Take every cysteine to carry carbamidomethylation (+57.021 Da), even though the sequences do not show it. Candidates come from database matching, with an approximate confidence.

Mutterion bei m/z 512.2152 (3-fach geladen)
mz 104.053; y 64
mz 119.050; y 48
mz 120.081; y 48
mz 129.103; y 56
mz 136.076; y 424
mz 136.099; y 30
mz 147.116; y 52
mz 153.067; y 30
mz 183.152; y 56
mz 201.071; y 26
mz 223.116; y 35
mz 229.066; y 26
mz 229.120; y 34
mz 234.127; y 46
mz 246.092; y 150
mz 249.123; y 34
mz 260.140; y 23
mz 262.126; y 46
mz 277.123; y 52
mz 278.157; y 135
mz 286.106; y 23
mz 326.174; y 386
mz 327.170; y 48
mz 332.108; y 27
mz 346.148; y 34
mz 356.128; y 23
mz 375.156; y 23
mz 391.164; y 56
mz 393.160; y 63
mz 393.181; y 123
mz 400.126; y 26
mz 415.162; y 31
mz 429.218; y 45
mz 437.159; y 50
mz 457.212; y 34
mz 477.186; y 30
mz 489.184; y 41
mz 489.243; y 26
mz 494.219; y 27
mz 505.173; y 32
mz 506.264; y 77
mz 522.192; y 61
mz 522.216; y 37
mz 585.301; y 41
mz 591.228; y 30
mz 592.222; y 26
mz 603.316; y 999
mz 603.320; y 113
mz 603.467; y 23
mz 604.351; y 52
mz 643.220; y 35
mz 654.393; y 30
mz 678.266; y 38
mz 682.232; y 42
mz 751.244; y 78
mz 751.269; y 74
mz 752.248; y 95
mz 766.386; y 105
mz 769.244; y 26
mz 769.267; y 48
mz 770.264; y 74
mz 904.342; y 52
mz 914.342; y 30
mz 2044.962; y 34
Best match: MNFECSYPLDMK (99%)
Calculated monoisotopic mass: 1533.6302 Da | Precursor error: -4.2 ppm | Explained intensity: 66% | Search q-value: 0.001 | Protein: Uromodulin (Umod, Q91X17) | Residues: 422-433 | Precursor neutral mass: 1533.624 Da | Order not fixed by the main ion series: M1-N2, E4-C5, M11-K12
Fragment annotation: y2 = 278.16, y3 = 393.18, y4 = 506.26, y5 = 603.32, y6 = 766.39, b2 = 246.09, b3 = 393.16, b5 = 682.23, b6 = 769.27, y1-H2O = 129.10, y4-NH3 = 489.24, y5-H2O = 585.30, b2-NH3 = 229.07, b3-H2O = 375.16, b4-NH3 = 505.17, b6-H2O = 751.24, b6-NH3 = 752.25, LD internal = 229.12, PLD internal = 326.17, NFE internal = 391.16, PLDM internal = 457.21, M immonium = 104.05, F immonium = 120.08, Y immonium = 136.08

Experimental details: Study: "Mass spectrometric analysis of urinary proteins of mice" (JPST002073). The sample comes from Mus musculus. The protease here was trypsin. Spectra from TripleTOF 5600.